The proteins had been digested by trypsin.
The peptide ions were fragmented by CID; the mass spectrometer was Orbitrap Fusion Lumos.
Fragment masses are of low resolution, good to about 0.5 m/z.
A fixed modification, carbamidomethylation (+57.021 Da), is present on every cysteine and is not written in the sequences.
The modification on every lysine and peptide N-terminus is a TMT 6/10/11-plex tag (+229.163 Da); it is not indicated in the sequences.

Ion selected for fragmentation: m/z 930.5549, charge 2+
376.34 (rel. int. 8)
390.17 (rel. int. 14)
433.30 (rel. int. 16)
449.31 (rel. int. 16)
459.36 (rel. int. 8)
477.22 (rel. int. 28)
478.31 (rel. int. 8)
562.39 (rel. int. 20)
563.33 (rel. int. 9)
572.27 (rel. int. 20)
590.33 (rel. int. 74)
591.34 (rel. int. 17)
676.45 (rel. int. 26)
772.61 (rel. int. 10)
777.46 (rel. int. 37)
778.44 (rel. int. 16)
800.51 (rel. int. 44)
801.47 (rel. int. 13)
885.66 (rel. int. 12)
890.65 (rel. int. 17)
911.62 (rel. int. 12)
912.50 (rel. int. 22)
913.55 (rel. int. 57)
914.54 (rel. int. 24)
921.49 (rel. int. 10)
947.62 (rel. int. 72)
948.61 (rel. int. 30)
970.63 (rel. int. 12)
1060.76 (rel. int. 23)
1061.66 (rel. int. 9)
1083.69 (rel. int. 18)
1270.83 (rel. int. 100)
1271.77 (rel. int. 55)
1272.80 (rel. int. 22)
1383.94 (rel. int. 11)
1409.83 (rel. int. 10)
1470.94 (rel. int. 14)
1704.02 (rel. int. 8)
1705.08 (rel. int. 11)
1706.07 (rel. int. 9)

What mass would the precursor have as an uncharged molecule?
Mass (neutral) 1859.095 Da, computed as (m/z − 1.00728) × 2.

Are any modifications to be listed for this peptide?
No, there is none to report.

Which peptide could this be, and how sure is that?
#1 CSLPLIGITGSVGK (prob. 0.99)

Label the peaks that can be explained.
376.34	y1
390.17	b1
433.30	y2
449.31	a2
459.36	b2-H2O
477.22	b2
478.31	b2+i
562.39	a3
572.27	b3-H2O
590.33	b3
591.34	b3+i
676.45	y5
772.61	a5
777.46	y6
778.44	y6+i
800.51	b5
801.47	b5+i
885.66	a6
890.65	y7
913.55	b6
914.54	b6+i
921.49	p-H2O(2+)
947.62	y8
948.61	y8+i
970.63	b7
1060.76	y9
1061.66	y9+i
1083.69	b8
1270.83	y11
1271.77	y11+i
1383.94	y12
1409.83	b12-H2O
1470.94	y13

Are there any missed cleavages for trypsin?
No, none.

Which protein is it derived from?
UDP-N-acetylmuramoyl-tripeptide--D-alanyl-D-alanine ligase (murF, Q31M48), residues 108 to 121; the same sequence is also encoded elsewhere (other genes: 2).

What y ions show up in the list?
y1, y2, y5, y6, y7, y8, y9, y11, y12 and y13.

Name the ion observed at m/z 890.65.
The identity of the m/z 890.65 peak is y7: the last 7 residues (ITGSVGK), charge 1+.